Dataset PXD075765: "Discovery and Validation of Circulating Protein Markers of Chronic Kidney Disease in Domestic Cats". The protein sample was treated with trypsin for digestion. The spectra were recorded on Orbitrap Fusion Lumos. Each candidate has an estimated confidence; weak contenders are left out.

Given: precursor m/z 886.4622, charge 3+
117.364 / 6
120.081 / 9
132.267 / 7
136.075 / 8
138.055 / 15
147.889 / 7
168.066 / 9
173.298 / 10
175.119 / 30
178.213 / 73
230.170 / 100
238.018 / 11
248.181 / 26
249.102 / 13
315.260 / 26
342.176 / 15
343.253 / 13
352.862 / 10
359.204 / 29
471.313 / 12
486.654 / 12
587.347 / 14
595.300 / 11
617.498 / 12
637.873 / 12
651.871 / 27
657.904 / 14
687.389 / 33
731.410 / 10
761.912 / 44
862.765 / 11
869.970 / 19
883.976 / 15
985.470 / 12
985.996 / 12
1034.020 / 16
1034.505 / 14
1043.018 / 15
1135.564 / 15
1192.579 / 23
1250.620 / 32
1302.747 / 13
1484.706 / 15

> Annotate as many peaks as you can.
175.119 [y1 +R]; 359.204 [y3 +PS]; 731.410 [y7]; 1135.564 [y10 +PFC(cam)]; 1192.579 [y11 +G]; 1484.706 [y13 +EY]; 985.996 [y15(2+) +K(tmt)E]; 343.253 [b1 +(tmt)-I]; 471.313 [b2 +Q]; 687.389 [b4 +TD]; 587.347 [b6(2+) +K(tmt)E]; 1302.747 [b7 +E]; 651.871 [b7(2+)]; 761.912 [b9(2+) +YG]; 883.976 [b11(2+) +PF]; 1043.018 [b14(2+) +C(cam)GT]; 342.176 [y3-NH3]; 1034.020 [b14-H2O(2+)]; 1034.505 [b14-NH3(2+)]; 315.260 [a1]; 120.081 [imm F]; 136.075 [imm Y]; 230.170 [whole tag]

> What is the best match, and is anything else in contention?
  (tmt)-IQTDK(tmt)EEYGPFC(cam)GTTLPSR [very high, 99%]

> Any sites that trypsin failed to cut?
Missed cleavages: 1; C-terminal to K5.